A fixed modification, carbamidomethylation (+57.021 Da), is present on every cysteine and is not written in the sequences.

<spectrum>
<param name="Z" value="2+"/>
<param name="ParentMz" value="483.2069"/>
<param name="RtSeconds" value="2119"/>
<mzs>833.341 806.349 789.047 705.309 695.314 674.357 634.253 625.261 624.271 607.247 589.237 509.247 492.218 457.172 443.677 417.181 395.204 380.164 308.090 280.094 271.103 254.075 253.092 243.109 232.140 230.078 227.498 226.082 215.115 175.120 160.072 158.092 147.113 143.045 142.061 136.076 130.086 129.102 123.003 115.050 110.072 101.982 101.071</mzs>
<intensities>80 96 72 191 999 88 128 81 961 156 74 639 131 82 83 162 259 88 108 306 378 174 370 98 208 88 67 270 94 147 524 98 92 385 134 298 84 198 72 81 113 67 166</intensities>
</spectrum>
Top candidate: [Formyl]-NQADNYGR [90%]
Modifications: formylation on the N-terminus
Molecular formula: C38H56N14O16
Calculated monoisotopic mass: 964.3999 Da
Mass error: -0.6 ppm
Share of listed intensity explained: 66%
Protein match: Mitochondrial inner membrane m-AAA protease component YTA12 (YTA12, P40341)
Location: 242-249
Neutral mass: 964.399 Da
Residues the ladder does not order: none
Peak identities:
ion	m/z
y6	695.314
y5	624.271
y4	509.247
b1	143.045
b2	271.103
b2-18	253.092
imm Y	136.076
y3	395.204
y2	232.140
b2-17	254.075
imm Q	101.071
y5-17	607.247
y1	175.120
y4-17	492.218
a2	243.109
y1-17	158.092
y7-17	806.349
y2-17	215.115
int. DN	230.078
b4	457.172
a1	115.050

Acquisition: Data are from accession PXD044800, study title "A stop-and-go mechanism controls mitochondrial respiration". The material is from Saccharomyces cerevisiae. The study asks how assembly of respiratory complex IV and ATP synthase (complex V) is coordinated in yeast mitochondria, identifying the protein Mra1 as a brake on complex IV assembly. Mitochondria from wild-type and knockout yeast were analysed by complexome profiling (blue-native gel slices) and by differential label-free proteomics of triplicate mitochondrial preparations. Sample conditions: material: mitochondria. enzyme=trypsin. The instrument was Orbitrap Exploris 480.